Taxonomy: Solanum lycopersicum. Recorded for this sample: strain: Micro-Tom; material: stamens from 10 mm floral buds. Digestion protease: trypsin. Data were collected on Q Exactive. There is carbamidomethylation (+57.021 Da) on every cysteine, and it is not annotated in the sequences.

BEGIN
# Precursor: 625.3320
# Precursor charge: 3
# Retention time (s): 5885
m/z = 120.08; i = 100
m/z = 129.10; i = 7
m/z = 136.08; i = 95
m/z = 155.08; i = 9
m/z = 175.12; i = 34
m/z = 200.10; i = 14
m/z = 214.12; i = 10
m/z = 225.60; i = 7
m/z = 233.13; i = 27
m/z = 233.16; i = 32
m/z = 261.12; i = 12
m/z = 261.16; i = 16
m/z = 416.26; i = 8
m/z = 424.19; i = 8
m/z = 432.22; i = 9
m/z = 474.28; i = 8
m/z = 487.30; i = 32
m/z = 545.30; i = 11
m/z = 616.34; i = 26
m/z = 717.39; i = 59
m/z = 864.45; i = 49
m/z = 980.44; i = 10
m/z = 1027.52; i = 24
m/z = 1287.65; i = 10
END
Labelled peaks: 120.08 = F immonium, 136.08 = Y immonium, 175.12 = y1, 200.10 = AQ internal, 214.12 = VGG internal, 233.13 = PY-CO internal, 233.16 = a2, 261.12 = PY internal, 261.16 = b2, 416.26 = y3, 424.19 = PYY internal, 474.28 = b5, 487.30 = y4, 616.34 = y5, 717.39 = y6, 864.45 = y7, 1027.52 = y8, 1287.65 = y10
Interpretation: IFVGGLPYYFTEAQIR
Match confidence: near certain, 99%
Alternatives: none in contention
Modifications: none; Mass error: -1.7 ppm; Matched intensity: 91%; Cleavages seen: 10 of 15; Neutral mass: 1872.974 Da